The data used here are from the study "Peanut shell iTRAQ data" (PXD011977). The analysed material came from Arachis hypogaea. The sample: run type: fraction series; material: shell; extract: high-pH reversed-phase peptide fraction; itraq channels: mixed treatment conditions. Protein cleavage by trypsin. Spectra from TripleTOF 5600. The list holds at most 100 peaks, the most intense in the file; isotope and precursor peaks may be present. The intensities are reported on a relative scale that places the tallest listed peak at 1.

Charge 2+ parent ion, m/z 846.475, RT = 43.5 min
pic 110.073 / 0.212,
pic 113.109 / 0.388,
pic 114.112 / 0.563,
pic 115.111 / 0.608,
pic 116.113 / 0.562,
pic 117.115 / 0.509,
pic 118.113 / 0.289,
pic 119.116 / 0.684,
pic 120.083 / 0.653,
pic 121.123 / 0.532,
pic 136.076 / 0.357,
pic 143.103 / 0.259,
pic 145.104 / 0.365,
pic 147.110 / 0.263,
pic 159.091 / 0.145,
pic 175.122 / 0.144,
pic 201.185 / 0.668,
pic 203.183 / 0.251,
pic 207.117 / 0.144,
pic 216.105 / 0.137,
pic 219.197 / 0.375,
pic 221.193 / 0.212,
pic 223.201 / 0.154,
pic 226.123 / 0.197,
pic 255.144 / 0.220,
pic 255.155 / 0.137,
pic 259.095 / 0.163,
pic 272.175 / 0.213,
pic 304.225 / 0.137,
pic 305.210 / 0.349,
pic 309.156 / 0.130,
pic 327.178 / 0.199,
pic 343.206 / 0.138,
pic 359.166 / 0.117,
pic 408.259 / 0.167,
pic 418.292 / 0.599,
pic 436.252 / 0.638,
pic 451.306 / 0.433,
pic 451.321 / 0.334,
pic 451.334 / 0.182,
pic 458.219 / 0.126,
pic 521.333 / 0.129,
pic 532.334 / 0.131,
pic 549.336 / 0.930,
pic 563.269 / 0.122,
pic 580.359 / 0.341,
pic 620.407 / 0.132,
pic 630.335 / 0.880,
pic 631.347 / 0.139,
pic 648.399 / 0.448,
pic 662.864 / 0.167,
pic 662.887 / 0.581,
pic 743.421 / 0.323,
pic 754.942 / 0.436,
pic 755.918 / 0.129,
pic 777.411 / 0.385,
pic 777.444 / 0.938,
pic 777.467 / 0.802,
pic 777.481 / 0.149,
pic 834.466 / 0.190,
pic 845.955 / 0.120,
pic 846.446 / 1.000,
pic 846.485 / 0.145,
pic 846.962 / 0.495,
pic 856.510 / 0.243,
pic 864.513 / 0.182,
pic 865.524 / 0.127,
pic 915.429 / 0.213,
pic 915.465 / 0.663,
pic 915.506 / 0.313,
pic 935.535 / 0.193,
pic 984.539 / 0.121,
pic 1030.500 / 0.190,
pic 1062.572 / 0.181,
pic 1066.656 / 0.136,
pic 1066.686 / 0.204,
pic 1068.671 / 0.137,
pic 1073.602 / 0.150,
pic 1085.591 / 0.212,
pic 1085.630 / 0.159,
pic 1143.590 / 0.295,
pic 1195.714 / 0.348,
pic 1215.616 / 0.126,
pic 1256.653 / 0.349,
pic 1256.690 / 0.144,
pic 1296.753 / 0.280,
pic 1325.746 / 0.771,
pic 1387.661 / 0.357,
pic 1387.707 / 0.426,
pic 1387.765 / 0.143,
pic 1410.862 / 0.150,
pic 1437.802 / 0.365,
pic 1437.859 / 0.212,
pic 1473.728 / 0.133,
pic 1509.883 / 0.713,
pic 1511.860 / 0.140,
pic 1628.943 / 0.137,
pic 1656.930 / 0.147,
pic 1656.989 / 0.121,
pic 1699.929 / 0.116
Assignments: reporter = 113.109, reporter = 114.112, reporter = 115.111, reporter = 116.113, reporter = 117.115, reporter = 118.113, reporter = 119.116, imm W = 159.091, y1 = 175.122, y2-NH3 = 255.144, y2 = 272.175, whole tag = 305.210, y3 = 343.206, a1 = 408.259, b1 = 436.252, a2 = 521.333, b2 = 549.336, y5 = 630.335, b4 = 777.444, b5 = 834.466, y8 = 915.465, y9 = 1030.500, b7 = 1062.572, y10 = 1143.590, y11 = 1256.653
Putative peptide: (+304.21)-MLIDGIDTWAPR
Confidence in the match: 99%
Modifications: an iTRAQ 8-plex tag on the N-terminus; Backbone bonds with an ion: 9 of 11; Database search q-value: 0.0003; Source protein: arginine--tRNA ligase (Ahy_B07g087421, A0A444YC37); Location: 171-182; Measured neutral mass: 1690.935 Da